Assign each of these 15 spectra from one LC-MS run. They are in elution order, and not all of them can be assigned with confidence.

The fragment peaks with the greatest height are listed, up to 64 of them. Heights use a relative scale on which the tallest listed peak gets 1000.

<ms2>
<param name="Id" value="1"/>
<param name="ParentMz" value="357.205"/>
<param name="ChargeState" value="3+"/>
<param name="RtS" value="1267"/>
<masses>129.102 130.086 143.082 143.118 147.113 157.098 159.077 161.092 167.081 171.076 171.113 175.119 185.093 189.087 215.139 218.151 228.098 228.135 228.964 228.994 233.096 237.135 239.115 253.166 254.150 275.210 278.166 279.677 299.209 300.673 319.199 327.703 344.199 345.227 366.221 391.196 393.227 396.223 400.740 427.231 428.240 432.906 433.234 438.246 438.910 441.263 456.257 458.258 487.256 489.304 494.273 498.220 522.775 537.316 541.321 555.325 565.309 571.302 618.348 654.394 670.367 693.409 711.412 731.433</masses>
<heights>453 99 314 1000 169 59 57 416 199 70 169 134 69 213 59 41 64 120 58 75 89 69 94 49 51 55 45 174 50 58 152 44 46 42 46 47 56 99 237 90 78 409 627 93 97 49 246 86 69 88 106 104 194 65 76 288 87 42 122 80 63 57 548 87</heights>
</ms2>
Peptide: STGLGVVHTAK [99%]
Mods: none
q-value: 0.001
Peptide ends: one end was not made by the enzyme
Matched peaks: 147.113 [y1]; 218.151 [y2]; 319.199 [y3]; 456.257 [y4]; 555.325 [y5]; 278.166 [y5++]; 654.394 [y6]; 327.703 [y6++]; 711.412 [y7]; 441.263 [y9++]; 189.087 [b2]; 129.102 [y1-H2O]; 130.086 [y1-NH3]; 438.246 [y4-H2O]; 537.316 [y5-H2O]; 693.409 [y7-H2O]; 171.076 [b2-H2O]; 228.098 [b3-H2O]; 161.092 [a2]; 228.135 [GLG internal]; 393.227 [GVVH internal]

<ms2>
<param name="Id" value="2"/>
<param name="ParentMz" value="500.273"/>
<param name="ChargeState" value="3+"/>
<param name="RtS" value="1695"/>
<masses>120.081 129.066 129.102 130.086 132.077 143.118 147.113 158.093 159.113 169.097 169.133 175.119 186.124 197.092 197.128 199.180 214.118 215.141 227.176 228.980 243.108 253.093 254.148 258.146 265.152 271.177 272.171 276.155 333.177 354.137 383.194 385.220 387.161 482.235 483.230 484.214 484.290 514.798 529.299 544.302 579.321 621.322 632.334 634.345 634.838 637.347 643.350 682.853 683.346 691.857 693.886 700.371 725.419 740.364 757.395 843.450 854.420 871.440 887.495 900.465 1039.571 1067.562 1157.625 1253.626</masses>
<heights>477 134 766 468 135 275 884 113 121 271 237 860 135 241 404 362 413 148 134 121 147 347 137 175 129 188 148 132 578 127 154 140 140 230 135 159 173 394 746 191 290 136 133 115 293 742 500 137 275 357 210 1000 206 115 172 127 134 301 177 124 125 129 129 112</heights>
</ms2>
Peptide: no peptide assigned

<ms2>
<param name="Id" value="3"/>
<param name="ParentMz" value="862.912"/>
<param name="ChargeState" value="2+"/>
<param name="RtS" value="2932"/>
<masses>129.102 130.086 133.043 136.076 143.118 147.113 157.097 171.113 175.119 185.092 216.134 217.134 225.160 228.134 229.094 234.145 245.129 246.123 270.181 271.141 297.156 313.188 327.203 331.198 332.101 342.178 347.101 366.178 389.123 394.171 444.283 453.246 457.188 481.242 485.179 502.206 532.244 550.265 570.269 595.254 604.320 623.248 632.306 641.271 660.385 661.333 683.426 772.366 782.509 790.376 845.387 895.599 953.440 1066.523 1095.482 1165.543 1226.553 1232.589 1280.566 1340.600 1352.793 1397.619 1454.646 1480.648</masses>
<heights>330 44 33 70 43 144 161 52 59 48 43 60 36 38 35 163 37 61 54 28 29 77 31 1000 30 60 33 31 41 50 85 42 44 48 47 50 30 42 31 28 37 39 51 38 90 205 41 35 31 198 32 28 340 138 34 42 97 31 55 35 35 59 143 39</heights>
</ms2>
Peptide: GVLGGNC[Carbamidomethyl]LYEGC[Carbamidomethyl]IPSK as its M+1 isotope [99%]
Mods: carbamidomethylation on C7 and carbamidomethylation on C12
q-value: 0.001
Matched peaks: 147.113 [y1]; 234.145 [y2]; 331.198 [y3]; 444.283 [y4]; 661.333 [y6]; 790.376 [y7]; 953.440 [y8]; 1066.523 [y9]; 1226.553 [y10]; 1340.600 [y11]; 1397.619 [y12]; 1454.646 [y13]; 157.097 [b2]; 270.181 [b3]; 327.203 [b4]; 130.086 [y1-NH3]; 216.134 [y2-H2O]; 313.188 [y3-H2O]; 772.366 [y7-H2O]; 481.242 [b6-NH3]; 641.271 [b7-NH3]; 129.102 [a2]; 143.118 [LG-CO internal]; 171.113 [LG internal]; 185.092 [PS internal]; 228.134 [LGG internal]; 229.094 [GGN internal]; 332.101 [GNC[Carbamidomethyl] internal]; 342.178 [LGGN internal]; 347.101 [EGC[Carbamidomethyl] internal]; 389.123 [GGNC[Carbamidomethyl] internal]; 133.043 [C(cam) immonium]; 136.076 [Y immonium]

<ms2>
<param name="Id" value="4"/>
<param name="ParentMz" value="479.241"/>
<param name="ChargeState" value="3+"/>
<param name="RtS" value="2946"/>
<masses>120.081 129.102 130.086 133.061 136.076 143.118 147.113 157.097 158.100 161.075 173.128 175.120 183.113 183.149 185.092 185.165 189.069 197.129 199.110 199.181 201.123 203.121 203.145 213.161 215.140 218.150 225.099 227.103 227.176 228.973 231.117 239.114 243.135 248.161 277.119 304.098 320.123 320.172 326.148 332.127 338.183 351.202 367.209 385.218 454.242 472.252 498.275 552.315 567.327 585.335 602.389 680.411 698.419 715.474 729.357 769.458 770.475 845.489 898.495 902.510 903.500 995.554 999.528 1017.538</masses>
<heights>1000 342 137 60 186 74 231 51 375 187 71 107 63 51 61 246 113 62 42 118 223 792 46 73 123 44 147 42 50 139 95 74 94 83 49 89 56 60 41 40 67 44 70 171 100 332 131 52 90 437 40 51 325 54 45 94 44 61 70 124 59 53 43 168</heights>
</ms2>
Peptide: MVGMDGFILSHTK [99%]
Mods: none
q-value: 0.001
Peptide ends: one end was not made by the enzyme
Matched peaks: 147.113 [y1]; 248.161 [y2]; 385.218 [y3]; 472.252 [y4]; 585.335 [y5]; 698.419 [y6]; 845.489 [y7]; 902.510 [y8]; 1017.538 [y9]; 231.117 [b2]; 129.102 [y1-H2O]; 130.086 [y1-NH3]; 367.209 [y3-H2O]; 454.242 [y4-H2O]; 567.327 [y5-H2O]; 680.411 [y6-H2O]; 999.528 [y9-H2O]; 203.121 [a2]; 157.097 [VG internal]; 161.075 [GM-CO internal]; 173.128 [LS-CO internal]; 183.113 [LS-H2O internal]; 189.069 [GM internal]; 199.181 [IL-CO internal]; 201.123 [LS internal]; 225.099 [SH internal]; 227.176 [IL internal]; 239.114 [HT internal]; 304.098 [GMD internal]; 320.123 [DGF internal]; 320.172 [LSH-H2O internal]; 326.148 [SHT internal]; 338.183 [LSH internal]; 120.081 [F immonium]

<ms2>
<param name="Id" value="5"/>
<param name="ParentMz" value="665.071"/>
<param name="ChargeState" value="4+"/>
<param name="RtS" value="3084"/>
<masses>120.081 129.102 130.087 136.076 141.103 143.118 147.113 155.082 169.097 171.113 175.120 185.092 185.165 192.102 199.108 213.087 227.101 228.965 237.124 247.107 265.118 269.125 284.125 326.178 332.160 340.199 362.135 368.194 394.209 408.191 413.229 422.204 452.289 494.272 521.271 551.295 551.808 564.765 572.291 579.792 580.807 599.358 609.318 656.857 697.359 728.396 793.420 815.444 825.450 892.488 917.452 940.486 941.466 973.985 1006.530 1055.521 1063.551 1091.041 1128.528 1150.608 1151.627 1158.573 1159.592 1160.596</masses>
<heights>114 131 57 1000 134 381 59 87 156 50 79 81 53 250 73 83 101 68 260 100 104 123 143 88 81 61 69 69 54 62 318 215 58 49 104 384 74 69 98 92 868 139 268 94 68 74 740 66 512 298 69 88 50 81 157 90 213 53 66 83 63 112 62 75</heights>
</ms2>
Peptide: YTDPAYLAQHAM[Oxidation]EPLDPEFYK[Methyl]K [85%]
Mods: oxidation on M12 and methylation on K21
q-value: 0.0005
Matched peaks: 147.113 [y1]; 452.289 [y3]; 599.358 [y4]; 728.396 [y5]; 825.450 [y6]; 413.229 [y6++]; 940.486 [y7]; 1150.608 [y9]; 917.452 [y15++]; 973.985 [y16++]; 1055.521 [y17++]; 1091.041 [y18++]; 265.118 [b2]; 129.102 [y1-H2O]; 130.087 [y1-NH3]; 247.107 [b2-H2O]; 362.135 [b3-H2O]; 237.124 [a2]; 284.125 [DPA internal]; 332.160 [PAY internal]; 120.081 [F immonium]; 136.076 [Y immonium]

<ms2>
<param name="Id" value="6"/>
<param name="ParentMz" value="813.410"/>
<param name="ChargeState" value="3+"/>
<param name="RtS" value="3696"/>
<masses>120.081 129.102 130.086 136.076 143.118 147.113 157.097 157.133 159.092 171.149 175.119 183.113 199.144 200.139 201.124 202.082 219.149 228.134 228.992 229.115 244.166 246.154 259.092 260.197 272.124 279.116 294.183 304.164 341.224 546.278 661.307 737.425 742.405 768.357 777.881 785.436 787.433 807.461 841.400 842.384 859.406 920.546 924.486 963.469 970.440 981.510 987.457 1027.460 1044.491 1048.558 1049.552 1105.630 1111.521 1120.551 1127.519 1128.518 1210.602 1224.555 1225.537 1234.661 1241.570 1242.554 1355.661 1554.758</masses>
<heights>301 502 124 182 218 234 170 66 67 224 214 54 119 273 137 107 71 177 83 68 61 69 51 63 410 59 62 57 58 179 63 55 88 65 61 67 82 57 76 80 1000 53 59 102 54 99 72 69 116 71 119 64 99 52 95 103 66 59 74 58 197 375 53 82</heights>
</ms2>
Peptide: VVSNIEEISEQ[Deamidated]DLGHAALVEER [60%]
Matched peaks: 175.119 [y1]; 304.164 [y2]; 787.433 [y7]; 924.486 [y8]; 981.510 [y9]; 1554.758 [y14]; 777.881 [y14++]; 963.469 [y17++]; 1120.551 [y20++]; 199.144 [b2]; 1111.521 [y20-H2O++]; 171.149 [a2]

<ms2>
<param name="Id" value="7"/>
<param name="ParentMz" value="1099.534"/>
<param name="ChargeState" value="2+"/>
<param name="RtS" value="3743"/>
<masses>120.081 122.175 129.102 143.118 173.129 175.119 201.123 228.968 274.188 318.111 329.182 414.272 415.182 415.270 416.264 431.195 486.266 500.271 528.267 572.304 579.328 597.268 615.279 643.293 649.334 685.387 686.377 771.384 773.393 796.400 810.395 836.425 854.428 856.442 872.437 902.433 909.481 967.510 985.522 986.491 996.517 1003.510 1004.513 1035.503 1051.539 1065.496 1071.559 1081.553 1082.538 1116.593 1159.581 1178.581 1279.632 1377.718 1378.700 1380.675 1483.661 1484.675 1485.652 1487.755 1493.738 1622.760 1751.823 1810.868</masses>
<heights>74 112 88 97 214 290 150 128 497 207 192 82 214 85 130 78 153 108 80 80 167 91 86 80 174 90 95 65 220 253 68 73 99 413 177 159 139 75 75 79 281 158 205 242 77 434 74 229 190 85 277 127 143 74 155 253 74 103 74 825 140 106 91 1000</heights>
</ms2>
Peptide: GIAGFEEN[Deamidated]GGFIFPGHQYVR as its M+2 isotope [80%]
Matched peaks: 175.119 [y1]; 274.188 [y2]; 856.442 [y7]; 1003.510 [y8]; 1116.593 [y9]; 1377.718 [y12]; 986.491 [y8-NH3]; 143.118 [a2]; 120.081 [F immonium]; 1004.513 [y8 isotope]

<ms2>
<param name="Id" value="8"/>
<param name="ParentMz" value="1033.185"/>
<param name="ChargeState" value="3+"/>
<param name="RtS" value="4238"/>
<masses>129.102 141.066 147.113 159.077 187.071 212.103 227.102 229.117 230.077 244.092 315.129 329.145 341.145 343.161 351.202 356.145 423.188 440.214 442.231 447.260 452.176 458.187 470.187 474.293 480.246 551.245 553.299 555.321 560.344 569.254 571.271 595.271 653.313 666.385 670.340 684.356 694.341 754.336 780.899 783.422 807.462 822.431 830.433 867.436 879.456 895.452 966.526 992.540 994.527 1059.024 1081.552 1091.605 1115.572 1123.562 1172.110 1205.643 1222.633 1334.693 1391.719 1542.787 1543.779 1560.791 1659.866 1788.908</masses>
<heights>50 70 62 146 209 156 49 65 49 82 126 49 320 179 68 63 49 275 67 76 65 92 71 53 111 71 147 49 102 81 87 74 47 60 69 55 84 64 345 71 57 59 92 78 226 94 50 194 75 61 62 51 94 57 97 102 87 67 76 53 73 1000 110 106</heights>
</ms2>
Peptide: GEQPNEVILDNVEVPEENVLGKVDEGFK as its M+1 isotope [99%]
Mods: none
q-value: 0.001
Matched peaks: 147.113 [y1]; 351.202 [y3]; 480.246 [y4]; 595.271 [y5]; 694.341 [y6]; 822.431 [y7]; 879.456 [y8]; 992.540 [y9]; 1091.605 [y10]; 1205.643 [y11]; 1334.693 [y12]; 1560.791 [y14]; 780.899 [y14++]; 1659.866 [y15]; 830.433 [y15++]; 1788.908 [y16]; 1059.024 [y19++]; 1115.572 [y20++]; 1172.110 [y21++]; 1391.719 [y25++]; 187.071 [b2]; 315.129 [b3]; 754.336 [b7]; 129.102 [y1-H2O]; 1542.787 [y14-H2O]; 1543.779 [y14-NH3]; 159.077 [a2]; 212.103 [PN internal]; 227.102 [PE internal]; 229.117 [EV internal]; 230.077 [DN internal]; 244.092 [NE internal]; 329.145 [DNV internal]; 341.145 [PNE internal]; 343.161 [NEV internal]; 356.145 [PEE internal]; 440.214 [PNEV internal]; 442.231 [LDNV internal]; 458.187 [DNVE internal]; 470.187 [PEEN internal]; 553.299 [PNEVI internal]; 569.254 [PEENV internal]; 666.385 [PNEVIL internal]

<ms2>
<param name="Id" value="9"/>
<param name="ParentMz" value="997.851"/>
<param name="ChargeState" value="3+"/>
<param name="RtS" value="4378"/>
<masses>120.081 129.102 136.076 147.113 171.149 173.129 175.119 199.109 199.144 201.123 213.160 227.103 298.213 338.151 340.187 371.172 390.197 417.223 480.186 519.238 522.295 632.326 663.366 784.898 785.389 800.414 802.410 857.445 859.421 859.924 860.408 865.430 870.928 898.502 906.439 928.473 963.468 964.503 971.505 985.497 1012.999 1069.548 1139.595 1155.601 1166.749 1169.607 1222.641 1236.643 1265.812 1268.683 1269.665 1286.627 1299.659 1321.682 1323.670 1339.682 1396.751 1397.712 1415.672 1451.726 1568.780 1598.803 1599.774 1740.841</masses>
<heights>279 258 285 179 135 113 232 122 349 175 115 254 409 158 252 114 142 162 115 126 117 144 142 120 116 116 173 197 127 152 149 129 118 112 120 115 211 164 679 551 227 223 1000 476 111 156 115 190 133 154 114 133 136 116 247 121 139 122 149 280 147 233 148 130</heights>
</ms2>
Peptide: none found

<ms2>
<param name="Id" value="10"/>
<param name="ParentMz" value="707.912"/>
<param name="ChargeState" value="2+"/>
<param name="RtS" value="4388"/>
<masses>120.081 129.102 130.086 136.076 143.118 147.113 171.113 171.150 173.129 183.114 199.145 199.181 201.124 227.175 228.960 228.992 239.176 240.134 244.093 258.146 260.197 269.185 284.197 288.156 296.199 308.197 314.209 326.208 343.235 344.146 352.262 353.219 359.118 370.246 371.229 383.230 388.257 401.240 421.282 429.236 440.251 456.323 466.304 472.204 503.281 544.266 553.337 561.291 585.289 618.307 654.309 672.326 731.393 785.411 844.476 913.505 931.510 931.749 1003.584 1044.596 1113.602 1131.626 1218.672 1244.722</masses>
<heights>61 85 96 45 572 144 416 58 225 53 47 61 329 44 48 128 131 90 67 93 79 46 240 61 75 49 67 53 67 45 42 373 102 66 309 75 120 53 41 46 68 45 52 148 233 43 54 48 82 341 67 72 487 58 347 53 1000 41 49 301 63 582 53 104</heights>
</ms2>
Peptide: unidentified

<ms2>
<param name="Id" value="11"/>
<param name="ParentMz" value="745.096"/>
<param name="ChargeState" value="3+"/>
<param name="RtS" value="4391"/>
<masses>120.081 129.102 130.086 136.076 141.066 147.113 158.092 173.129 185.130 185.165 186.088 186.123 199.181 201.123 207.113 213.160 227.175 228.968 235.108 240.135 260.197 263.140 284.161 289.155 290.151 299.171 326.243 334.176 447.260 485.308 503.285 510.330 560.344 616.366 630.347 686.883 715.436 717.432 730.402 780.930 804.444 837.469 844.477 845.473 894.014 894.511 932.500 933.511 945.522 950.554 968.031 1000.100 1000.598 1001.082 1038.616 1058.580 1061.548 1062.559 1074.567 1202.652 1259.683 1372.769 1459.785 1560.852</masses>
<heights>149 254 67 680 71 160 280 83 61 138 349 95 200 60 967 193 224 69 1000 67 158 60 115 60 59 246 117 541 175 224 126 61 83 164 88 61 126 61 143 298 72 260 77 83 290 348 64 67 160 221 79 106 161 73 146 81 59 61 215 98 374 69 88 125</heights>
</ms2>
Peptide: no peptide assigned

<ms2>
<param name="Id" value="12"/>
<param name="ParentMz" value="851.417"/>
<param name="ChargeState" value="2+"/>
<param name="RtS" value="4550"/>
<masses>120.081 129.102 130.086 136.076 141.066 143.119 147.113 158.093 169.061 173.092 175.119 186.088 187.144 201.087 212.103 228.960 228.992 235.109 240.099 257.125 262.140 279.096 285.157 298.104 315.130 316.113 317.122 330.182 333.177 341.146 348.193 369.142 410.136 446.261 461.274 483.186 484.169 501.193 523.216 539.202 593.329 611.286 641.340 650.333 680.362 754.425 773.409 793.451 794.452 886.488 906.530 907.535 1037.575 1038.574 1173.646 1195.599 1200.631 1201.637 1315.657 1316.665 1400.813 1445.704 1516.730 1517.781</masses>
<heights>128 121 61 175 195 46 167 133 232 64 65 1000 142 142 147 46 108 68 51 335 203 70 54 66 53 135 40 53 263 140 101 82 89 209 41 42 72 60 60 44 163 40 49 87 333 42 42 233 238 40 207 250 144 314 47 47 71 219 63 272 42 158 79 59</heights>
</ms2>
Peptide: ANAEDYMLLSFLADK as its M+1 isotope [99%]
Mods: none
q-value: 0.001
Matched peaks: 147.113 [y1]; 262.140 [y2]; 333.177 [y3]; 446.261 [y4]; 593.329 [y5]; 680.362 [y6]; 793.451 [y7]; 906.530 [y8]; 1037.575 [y9]; 1200.631 [y10]; 1315.657 [y11]; 186.088 [b2]; 257.125 [b3]; 501.193 [b5]; 129.102 [y1-H2O]; 130.086 [y1-NH3]; 169.061 [b2-NH3]; 240.099 [b3-NH3]; 369.142 [b4-NH3]; 483.186 [b5-H2O]; 484.169 [b5-NH3]; 158.093 [a2]; 173.092 [AE-CO internal]; 201.087 [AE internal]; 235.109 [SF internal]; 279.096 [DY internal]; 298.104 [AED-H2O internal]; 315.130 [NAE internal]; 316.113 [AED internal]; 330.182 [LSF-H2O internal]; 348.193 [LSF internal]; 410.136 [DYM internal]; 461.274 [LLSF internal]; 120.081 [F immonium]; 136.076 [Y immonium]; 794.452 [y7 isotope]; 907.535 [y8 isotope]; 1038.574 [y9 isotope]; 1201.637 [y10 isotope]; 1316.665 [y11 isotope]

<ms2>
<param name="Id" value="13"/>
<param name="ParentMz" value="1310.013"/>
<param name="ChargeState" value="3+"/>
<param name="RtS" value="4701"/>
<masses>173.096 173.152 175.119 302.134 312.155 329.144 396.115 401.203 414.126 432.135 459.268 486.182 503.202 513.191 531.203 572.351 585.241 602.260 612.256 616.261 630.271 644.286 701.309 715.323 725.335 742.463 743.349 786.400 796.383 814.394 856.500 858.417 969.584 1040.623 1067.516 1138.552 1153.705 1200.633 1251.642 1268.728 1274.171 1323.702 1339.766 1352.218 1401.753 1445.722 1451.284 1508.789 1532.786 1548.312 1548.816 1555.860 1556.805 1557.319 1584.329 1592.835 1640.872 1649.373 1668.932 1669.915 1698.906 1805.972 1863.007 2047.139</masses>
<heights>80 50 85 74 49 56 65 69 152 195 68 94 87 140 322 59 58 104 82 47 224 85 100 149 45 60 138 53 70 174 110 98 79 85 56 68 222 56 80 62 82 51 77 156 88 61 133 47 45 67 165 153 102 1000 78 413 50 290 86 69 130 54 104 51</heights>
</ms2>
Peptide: GGDAEVVLAPDVVGVFSHEALGHLSEADLAINGILGNLR as its M+3 isotope [90%]
Mods: none
Matched peaks: 175.119 [y1]; 459.268 [y4]; 572.351 [y5]; 742.463 [y7]; 856.500 [y8]; 969.584 [y9]; 1040.623 [y10]; 1153.705 [y11]; 1268.728 [y12]; 1339.766 [y13]; 1555.860 [y15]; 1668.932 [y16]; 1805.972 [y17]; 1863.007 [y18]; 2047.139 [y20]; 1200.633 [y23++]; 1274.171 [y24++]; 1323.702 [y25++]; 1352.218 [y26++]; 1401.753 [y27++]; 1451.284 [y28++]; 1508.789 [y29++]; 1557.319 [y30++]; 1592.835 [y31++]; 1649.373 [y32++]; 1698.906 [y33++]; 1548.312 [y30-H2O++]; 1548.816 [y30-NH3++]; 1584.329 [y31-NH3++]; 1640.872 [y32-NH3++]; 312.155 [PDV internal]; 401.203 [LSEA internal]

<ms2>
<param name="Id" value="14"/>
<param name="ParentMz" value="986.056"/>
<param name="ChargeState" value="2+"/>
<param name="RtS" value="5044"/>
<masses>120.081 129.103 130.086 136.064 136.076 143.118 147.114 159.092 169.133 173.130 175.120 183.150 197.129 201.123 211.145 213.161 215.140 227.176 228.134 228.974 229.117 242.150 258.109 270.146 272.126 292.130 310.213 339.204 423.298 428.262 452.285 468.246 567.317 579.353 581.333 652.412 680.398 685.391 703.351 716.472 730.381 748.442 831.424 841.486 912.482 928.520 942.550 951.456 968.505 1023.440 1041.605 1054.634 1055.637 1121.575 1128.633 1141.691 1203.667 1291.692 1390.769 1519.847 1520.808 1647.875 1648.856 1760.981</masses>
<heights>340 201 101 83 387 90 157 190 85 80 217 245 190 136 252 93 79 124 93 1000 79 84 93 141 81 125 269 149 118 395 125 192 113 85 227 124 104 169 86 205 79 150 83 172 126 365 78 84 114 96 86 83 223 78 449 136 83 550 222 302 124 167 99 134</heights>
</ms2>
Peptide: none found

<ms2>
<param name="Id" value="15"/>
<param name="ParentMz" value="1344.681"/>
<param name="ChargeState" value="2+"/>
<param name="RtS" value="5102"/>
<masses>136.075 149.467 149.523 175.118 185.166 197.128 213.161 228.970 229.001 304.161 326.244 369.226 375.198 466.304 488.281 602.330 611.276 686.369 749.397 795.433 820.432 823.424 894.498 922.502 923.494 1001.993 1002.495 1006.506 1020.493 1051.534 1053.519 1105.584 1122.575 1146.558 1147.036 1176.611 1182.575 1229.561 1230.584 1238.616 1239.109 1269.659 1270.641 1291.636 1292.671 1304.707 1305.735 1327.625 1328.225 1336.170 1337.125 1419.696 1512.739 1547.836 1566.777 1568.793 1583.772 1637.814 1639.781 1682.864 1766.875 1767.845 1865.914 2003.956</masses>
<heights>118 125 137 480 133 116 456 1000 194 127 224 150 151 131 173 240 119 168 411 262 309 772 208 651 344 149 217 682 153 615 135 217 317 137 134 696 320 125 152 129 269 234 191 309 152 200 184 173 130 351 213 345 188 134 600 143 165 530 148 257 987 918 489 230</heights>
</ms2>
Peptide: unidentified

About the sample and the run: The sample: organism: Metallosphaera javensis; material: whole cells; treatment: none (host monoculture). Proteins were digested with trypsin. Setup: Orbitrap Exploris 480, HCD.